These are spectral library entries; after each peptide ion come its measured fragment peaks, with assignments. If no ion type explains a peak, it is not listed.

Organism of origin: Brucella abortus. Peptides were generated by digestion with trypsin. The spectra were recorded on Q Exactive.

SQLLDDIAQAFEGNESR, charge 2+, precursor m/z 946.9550
216.0983/100 (b2)
329.1829/57 (b3)
457.2307/11 (LLDD internal)
562.2585/29 (y5)
691.2988/13 (y6)
838.3661/32 (y7)
909.4122/47 (y8)
1037.4515/38 (y9)
1108.5049/93 (y10)
1221.5724/25 (y11)
1336.6025/27 (y12)
1451.6495/60 (y13)
1564.6973/23 (y14)
P(correct): 0.99